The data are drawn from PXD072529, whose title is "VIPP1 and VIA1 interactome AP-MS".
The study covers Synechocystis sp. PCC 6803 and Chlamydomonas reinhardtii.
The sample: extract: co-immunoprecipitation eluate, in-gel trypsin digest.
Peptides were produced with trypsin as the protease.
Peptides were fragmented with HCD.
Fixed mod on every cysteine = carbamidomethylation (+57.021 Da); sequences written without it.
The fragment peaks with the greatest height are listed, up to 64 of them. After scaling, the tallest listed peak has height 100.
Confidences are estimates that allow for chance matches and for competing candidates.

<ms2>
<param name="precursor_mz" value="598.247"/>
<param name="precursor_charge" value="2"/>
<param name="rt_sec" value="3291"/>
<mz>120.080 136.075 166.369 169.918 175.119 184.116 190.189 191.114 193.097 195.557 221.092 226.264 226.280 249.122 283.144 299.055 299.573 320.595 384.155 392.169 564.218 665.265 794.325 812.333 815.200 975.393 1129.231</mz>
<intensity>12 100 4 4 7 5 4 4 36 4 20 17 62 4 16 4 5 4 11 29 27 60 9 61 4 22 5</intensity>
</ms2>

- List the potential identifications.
  GYYFTGDGCR, probability 0.99

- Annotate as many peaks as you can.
  175.119 is y1 | 392.169 is y3 | 564.218 is y5 | 665.265 is y6 | 812.333 is y7 | 975.393 is y8 | 221.092 is b2 | 384.155 is b3 | 794.325 is y7-H2O | 193.097 is a2 | 249.122 is int(FT) | 120.080 is Imm-F | 136.075 is Imm-Y